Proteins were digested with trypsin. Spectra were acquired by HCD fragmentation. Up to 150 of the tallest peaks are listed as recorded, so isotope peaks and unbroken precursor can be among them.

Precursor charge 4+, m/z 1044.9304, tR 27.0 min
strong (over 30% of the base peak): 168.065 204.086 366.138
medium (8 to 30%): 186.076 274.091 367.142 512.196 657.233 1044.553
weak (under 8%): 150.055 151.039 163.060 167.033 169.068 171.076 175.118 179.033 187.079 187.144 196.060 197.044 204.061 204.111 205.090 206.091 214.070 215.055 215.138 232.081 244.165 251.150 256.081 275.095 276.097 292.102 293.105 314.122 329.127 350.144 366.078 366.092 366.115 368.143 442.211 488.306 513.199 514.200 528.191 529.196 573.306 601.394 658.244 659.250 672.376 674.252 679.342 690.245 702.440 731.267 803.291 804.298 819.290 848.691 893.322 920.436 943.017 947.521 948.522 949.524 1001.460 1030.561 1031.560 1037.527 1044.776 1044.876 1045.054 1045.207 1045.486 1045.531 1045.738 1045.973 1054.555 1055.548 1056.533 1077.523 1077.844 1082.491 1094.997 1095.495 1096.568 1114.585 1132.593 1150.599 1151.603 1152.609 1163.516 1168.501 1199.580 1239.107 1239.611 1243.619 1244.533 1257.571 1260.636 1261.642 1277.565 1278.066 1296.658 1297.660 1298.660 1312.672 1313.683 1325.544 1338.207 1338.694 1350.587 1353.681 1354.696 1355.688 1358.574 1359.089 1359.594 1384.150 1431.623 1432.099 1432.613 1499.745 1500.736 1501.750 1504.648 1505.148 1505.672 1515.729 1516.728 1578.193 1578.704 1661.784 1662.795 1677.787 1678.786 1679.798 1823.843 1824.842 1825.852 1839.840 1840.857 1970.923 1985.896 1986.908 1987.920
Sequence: unassigned
Observed mass: 4175.692 Da